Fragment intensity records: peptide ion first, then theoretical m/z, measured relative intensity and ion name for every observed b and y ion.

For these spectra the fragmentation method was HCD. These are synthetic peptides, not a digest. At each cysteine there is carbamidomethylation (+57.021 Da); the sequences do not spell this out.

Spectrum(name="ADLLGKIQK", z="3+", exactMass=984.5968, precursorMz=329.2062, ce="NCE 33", productMz=[138.089, 147.113, 187.071, 258.679, 275.171, 287.190, 300.155, 343.732, 388.255, 516.350, 573.372, 598.356, 686.456], h=[200, 3000, 2500, 200, 3201, 500, 900, 2000, 3601, 1200, 10000, 600, 2200], ion=["y2 2+", "y1", "b2", "y4 2+", "y2", "y5 2+", "b3", "y6 2+", "y3", "y4", "y5", "b6", "y6"])

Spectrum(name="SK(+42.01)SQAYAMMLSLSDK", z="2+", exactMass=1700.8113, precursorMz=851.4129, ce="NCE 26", productMz=[147.113, 258.145, 262.140, 345.177, 349.172, 462.256, 473.235, 544.273, 549.288, 662.372, 707.336, 778.373, 793.412, 909.413, 924.453, 995.490, 1040.454, 1158.553, 1229.590, 1357.649, 1444.681], h=[500, 10000, 500, 3601, 1899, 800, 900, 2200, 3000, 1500, 700, 300, 2500, 200, 2800, 5098, 300, 6001, 4199, 2000, 7402], ion=["y1", "b2", "y2", "b3", "y3", "y4", "b4", "b5", "y5", "y6", "b6", "b7", "y7", "b8", "y8", "y9", "b9", "y10", "y11", "y12", "y13"])

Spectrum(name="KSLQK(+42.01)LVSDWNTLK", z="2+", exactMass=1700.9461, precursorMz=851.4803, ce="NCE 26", productMz=[147.113, 260.197, 361.245, 627.382, 661.367, 721.886, 740.466, 743.917, 839.535, 863.426, 962.494, 1041.594, 1075.578, 1227.673, 1245.684, 1341.716, 1373.742, 1442.764, 1555.848, 1573.858], h=[3899, 3301, 1801, 4500, 8999, 5200, 3799, 1200, 8301, 10000, 7202, 7100, 7798, 1700, 5698, 1801, 1500, 1300, 3401, 1600], ion=["y1", "y2", "y3", "b5", "y5", "b12 2+", "b6", "y12 2+", "b7", "y7", "y8", "b9", "y9", "b10", "y10", "b11", "y11", "b12", "b13", "y13"])

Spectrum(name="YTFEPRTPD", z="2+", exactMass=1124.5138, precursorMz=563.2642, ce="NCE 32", productMz=[231.098, 265.118, 293.153, 488.246, 585.299, 714.342, 861.410, 895.431, 962.458], h=[400, 1400, 300, 200, 10000, 2400, 6802, 200, 2100], ion=["y2", "b2", "y5 2+", "y4", "y5", "y6", "y7", "b7", "y8"])

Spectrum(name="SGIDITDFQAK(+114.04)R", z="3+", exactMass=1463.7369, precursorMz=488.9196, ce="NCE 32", productMz=[145.061, 175.119, 258.145, 308.680, 373.172, 382.214, 417.257, 439.728, 486.256, 488.294, 490.251, 546.793, 604.307, 616.353, 702.330, 763.421, 878.448, 979.496, 1092.580, 1207.607], h=[1300, 2200, 900, 200, 2900, 1100, 1801, 200, 900, 10000, 1200, 300, 400, 5801, 1000, 4299, 4299, 6299, 400, 300], ion=["b2", "y1", "b3", "y4 2+", "b4", "y5 2+", "y2", "y6 2+", "b5", "y3", "y7 2+", "y8 2+", "y9 2+", "y4", "b7", "y5", "y6", "y7", "y8", "y9"])

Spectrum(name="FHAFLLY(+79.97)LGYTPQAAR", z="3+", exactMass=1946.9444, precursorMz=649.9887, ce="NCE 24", productMz=[175.119, 246.156, 271.656, 285.135, 317.193, 322.180, 356.172, 403.711, 445.252, 486.723, 488.764, 503.240, 542.305, 571.775, 610.279, 616.324, 643.352, 653.307, 703.831, 729.408, 806.416, 863.437, 972.438, 976.521, 1085.522, 1142.543, 1305.607, 1406.654], h=[300, 100, 4099, 600, 500, 2300, 300, 300, 300, 2800, 500, 400, 10000, 1200, 100, 900, 4099, 800, 1899, 1400, 2000, 4900, 4500, 700, 1200, 3401, 1100, 300], ion=["y1", "y2", "y5 2+", "b2", "y3", "y6 2+", "b3", "y7 2+", "y4", "b7 2+", "y9 2+", "b4", "y5", "b9 2+", "y10 2+", "b5", "y6", "b10 2+", "b11 2+", "b6", "y7", "y8", "b7", "y9", "b8", "b9", "b10", "b11"])

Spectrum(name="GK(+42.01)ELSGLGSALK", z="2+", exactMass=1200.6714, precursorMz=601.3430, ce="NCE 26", productMz=[147.113, 228.134, 260.197, 331.234, 357.177, 418.266, 470.261, 475.287, 557.293, 572.832, 588.372, 614.314, 645.393, 727.398, 732.425, 784.420, 845.509, 942.489, 974.552, 1055.573], h=[600, 8901, 400, 400, 6099, 400, 1200, 1801, 700, 700, 500, 200, 3799, 400, 7100, 100, 6201, 100, 10000, 200], ion=["y1", "b2", "y2", "y3", "b3", "y4", "b4", "y5", "b5", "y11 2+", "y6", "b6", "y7", "b7", "y8", "b8", "y9", "b10", "y10", "b11"])

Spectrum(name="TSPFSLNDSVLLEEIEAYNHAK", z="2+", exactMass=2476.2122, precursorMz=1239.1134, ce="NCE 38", productMz=[189.087, 218.150, 355.209, 469.252, 520.240, 632.315, 633.324, 703.352, 832.395, 945.479, 1074.521, 1203.564, 1316.648, 1429.732, 1730.859], h=[600, 1600, 10000, 9600, 1300, 7100, 1600, 7300, 6499, 4600, 3501, 3999, 4199, 5898, 1000], ion=["b2", "y2", "y3", "y4", "b5", "y5", "b6", "y6", "y7", "y8", "y9", "y10", "y11", "y12", "y15"])

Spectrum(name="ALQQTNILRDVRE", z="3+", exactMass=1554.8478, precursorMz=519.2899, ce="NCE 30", productMz=[185.128, 313.187, 337.683, 394.225, 403.230, 450.767, 507.788, 518.257, 558.312, 622.341, 686.371, 742.913], h=[1500, 300, 200, 500, 2900, 500, 700, 100, 2700, 6099, 10000, 400], ion=["b2", "b3", "y5 2+", "y6 2+", "y3", "y7 2+", "y8 2+", "y4", "y9 2+", "y10 2+", "y11 2+", "y12 2+"])

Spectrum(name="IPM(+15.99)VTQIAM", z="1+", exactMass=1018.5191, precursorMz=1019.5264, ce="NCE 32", productMz=[150.058, 211.144, 221.095, 334.180, 358.180, 457.248, 462.238, 558.296, 563.286, 686.354, 799.438, 870.475, 906.442], h=[300, 1500, 400, 300, 3999, 5000, 1700, 2800, 300, 10000, 2300, 500, 700], ion=["y1", "b2", "y2", "y3", "b3", "b4", "y4", "b5", "y5", "b6", "b7", "b8", "y8"])

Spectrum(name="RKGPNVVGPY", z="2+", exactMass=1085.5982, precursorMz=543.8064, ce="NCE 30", productMz=[182.081, 279.134, 285.203, 326.698, 336.155, 342.225, 376.232, 404.743, 435.224, 439.278, 453.269, 534.292, 553.320, 652.389, 751.457, 808.479], h=[300, 10000, 400, 800, 7900, 200, 800, 400, 700, 500, 800, 100, 400, 2200, 8198, 5200], ion=["y1", "y2", "b2", "b6 2+", "y3", "b3", "b7 2+", "b8 2+", "y4", "b4", "b9 2+", "y5", "b5", "b6", "b7", "b8"])

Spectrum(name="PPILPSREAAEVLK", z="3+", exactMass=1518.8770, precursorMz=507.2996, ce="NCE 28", productMz=[147.113, 195.113, 260.197, 308.197, 359.265, 421.281, 488.308, 516.795, 550.309, 581.317, 606.851, 630.851, 663.393, 687.393, 711.919, 1099.611, 1161.626, 1260.695], h=[1500, 200, 800, 300, 400, 400, 100, 200, 1801, 2700, 2200, 3401, 2400, 1500, 10000, 200, 200, 200], ion=["y1", "b2", "y2", "b3", "y3", "b4", "y4", "b10 2+", "y10 2+", "b11 2+", "y11 2+", "b12 2+", "y12 2+", "b13 2+", "y13 2+", "y10", "b11", "b12"])

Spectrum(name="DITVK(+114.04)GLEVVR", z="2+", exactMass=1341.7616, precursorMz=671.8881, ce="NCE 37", productMz=[175.119, 229.118, 274.187, 330.166, 373.256, 457.775, 502.298, 507.309, 615.382, 672.404, 914.542, 1013.610, 1114.658], h=[1500, 2700, 600, 1801, 1000, 1400, 900, 500, 800, 10000, 8301, 2500, 2300], ion=["y1", "b2", "y2", "b3", "y3", "y7 2+", "y4", "y8 2+", "y5", "y6", "y7", "y8", "y9"])

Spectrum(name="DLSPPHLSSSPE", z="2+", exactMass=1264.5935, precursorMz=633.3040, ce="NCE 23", productMz=[148.060, 229.118, 245.113, 316.150, 332.145, 419.177, 475.733, 506.209, 519.249, 559.777, 756.352, 760.399, 847.431, 853.405, 934.463, 950.458, 1021.495, 1037.490], h=[300, 3701, 10000, 3000, 800, 100, 3000, 100, 5400, 300, 200, 200, 300, 500, 400, 5400, 3999, 2900], ion=["y1", "b2", "y2", "b3", "y3", "y4", "y9 2+", "y5", "y10 2+", "b11 2+", "y7", "b7", "b8", "y8", "b9", "y9", "b10", "y10"])